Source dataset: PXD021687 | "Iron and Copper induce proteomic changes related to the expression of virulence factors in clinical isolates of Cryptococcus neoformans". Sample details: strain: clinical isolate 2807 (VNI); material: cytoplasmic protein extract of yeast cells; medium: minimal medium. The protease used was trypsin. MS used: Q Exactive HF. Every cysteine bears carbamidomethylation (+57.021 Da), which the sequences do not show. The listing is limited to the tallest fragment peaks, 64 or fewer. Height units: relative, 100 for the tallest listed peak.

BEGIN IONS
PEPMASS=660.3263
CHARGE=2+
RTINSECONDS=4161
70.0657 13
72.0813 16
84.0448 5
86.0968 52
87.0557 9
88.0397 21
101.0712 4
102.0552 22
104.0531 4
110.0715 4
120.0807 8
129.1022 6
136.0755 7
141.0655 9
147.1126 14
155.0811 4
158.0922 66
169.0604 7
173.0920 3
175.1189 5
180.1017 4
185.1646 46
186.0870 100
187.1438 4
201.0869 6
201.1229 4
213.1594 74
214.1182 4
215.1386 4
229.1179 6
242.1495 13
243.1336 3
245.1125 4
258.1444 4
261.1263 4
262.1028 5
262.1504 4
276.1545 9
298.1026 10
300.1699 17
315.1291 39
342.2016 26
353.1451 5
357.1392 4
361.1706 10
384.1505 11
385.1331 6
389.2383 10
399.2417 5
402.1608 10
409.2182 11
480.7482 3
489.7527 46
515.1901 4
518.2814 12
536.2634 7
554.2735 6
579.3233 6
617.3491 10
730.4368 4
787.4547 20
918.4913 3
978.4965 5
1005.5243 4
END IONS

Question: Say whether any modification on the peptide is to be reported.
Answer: The answer is no.

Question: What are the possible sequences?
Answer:
* NAESMGLVEIEK (very high, 99%)

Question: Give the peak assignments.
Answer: b2 (186.0870) | a2 (158.0922) | Imm-L/I (86.0968) | b3 (315.1291) | Imm-E (102.0552) | y7 (787.4547) | Imm-V (72.0813) | y1 (147.1126) | y4 (518.2814) | b4-H2O (384.1505) | y5 (617.3491) | b4 (402.1608) | b3-NH3 (298.1026) | y3 (389.2383) | a1 (87.0557) | y2 (276.1545) | b2-NH3 (169.0604) | y1-H2O (129.1022) | b4-NH3 (385.1331) | internal-VE (229.1179) | internal-AE (201.0869) | Imm-E-H2O (84.0448) | y9 (1005.5243) | Imm-M (104.0531) | internal-EI-CO (215.1386) | internal-VE-CO (201.1229) | y2-H2O (258.1444) | b5-H2O (515.1901) | y6 (730.4368) | y8 (918.4913) | internal-AE-CO (173.0920) | internal-EI (243.1336)
Another precursor seems to contribute: IVEPGSGTGIFSR, 2+, precursor 660.36. Ions: y1 (175.1189) | b2 (213.1594) | y2 (262.1504) | b3 (342.2016) | y3 (409.2182) | y5 (579.3233) | y10 (978.4965)